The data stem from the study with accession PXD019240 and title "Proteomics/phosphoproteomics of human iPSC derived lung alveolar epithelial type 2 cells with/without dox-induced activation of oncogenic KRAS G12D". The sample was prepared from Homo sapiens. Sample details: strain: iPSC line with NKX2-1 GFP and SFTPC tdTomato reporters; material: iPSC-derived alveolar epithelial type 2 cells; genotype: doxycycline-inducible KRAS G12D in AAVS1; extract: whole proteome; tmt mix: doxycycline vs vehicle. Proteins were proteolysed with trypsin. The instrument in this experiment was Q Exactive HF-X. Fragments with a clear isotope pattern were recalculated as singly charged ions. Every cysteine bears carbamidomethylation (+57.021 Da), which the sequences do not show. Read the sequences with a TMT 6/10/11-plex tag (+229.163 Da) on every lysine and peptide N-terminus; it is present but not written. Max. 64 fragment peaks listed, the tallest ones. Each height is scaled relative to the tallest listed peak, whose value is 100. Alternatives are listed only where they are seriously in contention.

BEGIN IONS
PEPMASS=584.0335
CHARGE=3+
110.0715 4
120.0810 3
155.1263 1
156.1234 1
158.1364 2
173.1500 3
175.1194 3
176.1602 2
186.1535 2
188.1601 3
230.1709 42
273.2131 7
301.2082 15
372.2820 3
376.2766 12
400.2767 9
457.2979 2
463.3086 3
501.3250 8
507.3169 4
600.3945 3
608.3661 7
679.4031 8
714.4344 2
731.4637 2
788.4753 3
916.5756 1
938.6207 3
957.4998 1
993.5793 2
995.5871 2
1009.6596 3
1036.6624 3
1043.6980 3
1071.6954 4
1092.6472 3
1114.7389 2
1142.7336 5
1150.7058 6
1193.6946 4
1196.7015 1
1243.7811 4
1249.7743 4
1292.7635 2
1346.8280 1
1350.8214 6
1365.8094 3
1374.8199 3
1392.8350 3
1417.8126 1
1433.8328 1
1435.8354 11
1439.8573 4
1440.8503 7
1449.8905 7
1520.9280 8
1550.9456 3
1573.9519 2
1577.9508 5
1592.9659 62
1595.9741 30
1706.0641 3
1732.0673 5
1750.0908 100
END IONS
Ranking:
#1 AVTVNKATMK (99%)
Chemical formula: C69[13C]12H143N16[15N]3O20S | Error: -0.3 ppm | Explained intensity: 56% | Backbone bonds with an ion: 9 of 9 | Observed mass: 1749.079 Da
Peak identities: 230.1709 cleaved tag, 273.2131 a1, 301.2082 b1, 372.2820 a2, 376.2766 y1, 400.2767 b2, 501.3250 b3, 507.3169 y2, 600.3945 b4, 608.3661 y3, 679.4031 y4, 714.4344 b5, 1036.6624 y5, 1043.6980 a6, 1071.6954 b6, 1114.7389 a7, 1142.7336 b7, 1150.7058 y6, 1243.7811 b8, 1249.7743 y7, 1346.8280 a9, 1350.8214 y8, 1374.8199 b9, 1449.8905 y9, 1750.0908 precursor